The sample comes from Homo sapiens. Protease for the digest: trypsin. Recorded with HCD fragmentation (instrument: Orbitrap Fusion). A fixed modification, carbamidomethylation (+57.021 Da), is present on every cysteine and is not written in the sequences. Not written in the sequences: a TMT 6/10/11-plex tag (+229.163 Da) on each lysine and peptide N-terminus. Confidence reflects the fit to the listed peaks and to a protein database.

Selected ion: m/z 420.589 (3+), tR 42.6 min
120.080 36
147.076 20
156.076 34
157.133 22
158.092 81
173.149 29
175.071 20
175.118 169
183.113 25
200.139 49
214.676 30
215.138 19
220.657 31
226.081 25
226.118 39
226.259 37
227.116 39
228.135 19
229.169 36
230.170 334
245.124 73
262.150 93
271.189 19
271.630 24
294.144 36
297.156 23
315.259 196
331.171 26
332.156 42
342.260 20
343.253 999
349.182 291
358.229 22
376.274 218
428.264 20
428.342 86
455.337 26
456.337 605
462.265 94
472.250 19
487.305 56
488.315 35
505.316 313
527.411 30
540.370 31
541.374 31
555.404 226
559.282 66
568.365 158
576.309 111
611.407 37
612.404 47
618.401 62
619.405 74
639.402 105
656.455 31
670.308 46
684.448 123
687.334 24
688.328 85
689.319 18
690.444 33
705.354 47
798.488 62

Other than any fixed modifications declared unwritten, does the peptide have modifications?
No.

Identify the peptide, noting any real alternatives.
  LIVENLSSR 0.99

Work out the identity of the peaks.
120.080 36 n/a
147.076 20 SS-CO internal
156.076 34 n/a
157.133 22 n/a
158.092 81 y1-NH3
173.149 29 n/a
175.071 20 SS internal
175.118 169 y1
183.113 25 n/a
200.139 49 NL-CO internal
214.676 30 n/a
215.138 19 n/a
220.657 31 n/a
226.081 25 n/a
226.118 39 n/a
226.259 37 n/a
227.116 39 n/a
228.135 19 NL internal
229.169 36 n/a
230.170 334 tag ion
245.124 73 y2-NH3
262.150 93 y2
271.189 19 n/a
271.630 24 n/a
294.144 36 n/a
297.156 23 n/a
315.259 196 a1
331.171 26 y3-H2O
332.156 42 y3-NH3
342.260 20 n/a
343.253 999 b1
349.182 291 y3
358.229 22 n/a
376.274 218 n/a
428.264 20 n/a
428.342 86 a2
455.337 26 n/a
456.337 605 b2
462.265 94 y4
472.250 19 n/a
487.305 56 n/a
488.315 35 n/a
505.316 313 n/a
527.411 30 a3
540.370 31 n/a
541.374 31 n/a
555.404 226 b3
559.282 66 y5-NH3
568.365 158 n/a
576.309 111 y5
611.407 37 n/a
612.404 47 n/a
618.401 62 n/a
619.405 74 n/a
639.402 105 n/a
656.455 31 a4
670.308 46 n/a
684.448 123 b4
687.334 24 y6-H2O
688.328 85 y6-NH3
689.319 18 n/a
690.444 33 n/a
705.354 47 y6
798.488 62 b5

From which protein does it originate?
Serine/arginine-rich splicing factor 4 (SRSF4, Q08170), residues 106 to 114 (other genes whose proteins hold it: 2).

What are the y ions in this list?
y1, y2, y3, y4, y5 and y6.

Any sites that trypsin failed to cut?
No, none.

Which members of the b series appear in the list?
b1, b2, b3, b4 and b5.